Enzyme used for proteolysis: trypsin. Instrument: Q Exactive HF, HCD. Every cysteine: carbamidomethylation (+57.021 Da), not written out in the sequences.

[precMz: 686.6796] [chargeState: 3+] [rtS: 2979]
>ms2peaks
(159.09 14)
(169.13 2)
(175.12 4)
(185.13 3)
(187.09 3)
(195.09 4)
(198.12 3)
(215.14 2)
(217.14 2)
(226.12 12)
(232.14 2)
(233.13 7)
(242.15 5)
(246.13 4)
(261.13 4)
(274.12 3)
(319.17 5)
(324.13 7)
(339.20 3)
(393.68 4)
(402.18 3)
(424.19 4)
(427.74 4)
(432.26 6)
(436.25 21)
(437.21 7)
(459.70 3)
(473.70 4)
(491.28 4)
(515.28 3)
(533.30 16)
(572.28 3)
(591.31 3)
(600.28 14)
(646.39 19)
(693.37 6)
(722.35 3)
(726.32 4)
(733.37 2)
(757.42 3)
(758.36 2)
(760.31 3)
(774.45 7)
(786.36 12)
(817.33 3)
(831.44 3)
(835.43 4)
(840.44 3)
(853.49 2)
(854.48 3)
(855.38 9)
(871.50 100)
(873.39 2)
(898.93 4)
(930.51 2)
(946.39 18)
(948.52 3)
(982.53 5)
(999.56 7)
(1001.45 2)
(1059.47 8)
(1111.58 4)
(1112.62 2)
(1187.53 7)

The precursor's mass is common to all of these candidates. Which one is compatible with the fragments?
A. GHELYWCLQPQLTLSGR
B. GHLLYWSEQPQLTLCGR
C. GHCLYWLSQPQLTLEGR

Answer: A
In terms of matched b and y ions, the counts are 20 for A, 3 for B and 4 for C.

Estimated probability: 99%
Fragment annotation: 159.09 is immonium W, 175.12 is y1, 195.09 is b2, 198.12 is int. QP-28, 215.14 is int. LT, 226.12 is int. QP, 232.14 is y2, 242.15 is int. LQ, 246.13 is int. CL-28, 274.12 is int. CL, 319.17 is y3, 324.13 is b3, 339.20 is int. LQP, 393.68 is b6(2+), 402.18 is int. CLQ, 427.74 is y8-17(2+), 432.26 is y4, 436.25 is y8(2+), 437.21 is b4, 473.70 is b7(2+), 491.28 is y9-18(2+), 533.30 is y5, 572.28 is a5, 600.28 is b5, 646.39 is y6, 757.42 is y7-17, 774.45 is y7, 786.36 is b6, 853.49 is y8-18, 871.50 is y8, 946.39 is b7, 982.53 is y9-17, 999.56 is y9, 1059.47 is b8, 1187.53 is b9